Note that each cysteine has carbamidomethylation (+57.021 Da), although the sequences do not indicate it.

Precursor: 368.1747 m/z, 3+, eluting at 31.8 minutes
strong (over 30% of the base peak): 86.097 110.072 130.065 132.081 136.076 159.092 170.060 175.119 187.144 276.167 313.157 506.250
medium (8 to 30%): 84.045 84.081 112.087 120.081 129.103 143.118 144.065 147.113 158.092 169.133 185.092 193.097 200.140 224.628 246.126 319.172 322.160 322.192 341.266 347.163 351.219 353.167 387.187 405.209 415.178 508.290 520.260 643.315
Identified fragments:
84.045 E-H2O immonium
110.072 H immonium
112.087 R-NH3 immonium
158.092 y1-NH3
159.092 W immonium
175.119 y1
246.126 a2
276.167 y2
313.157 y5-H2O++
322.160 y5++
405.209 y3
506.250 y4
643.315 y5
Peptide candidates:
1) WSWHTETR (prob. 0.99)
Error: +2.8 ppm | Bonds covered: 5 of 7 | From protein: glycogen phosphorylase (glgP, A0ABY6IBX1) | Species: Streptomyces peucetius

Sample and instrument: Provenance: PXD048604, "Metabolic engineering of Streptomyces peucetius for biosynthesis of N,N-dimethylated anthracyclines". Sample source (organism): Streptomyces peucetius subsp. caesius. Protease for the digest: trypsin. Fragmentation: HCD; instrument: Q Exactive HF.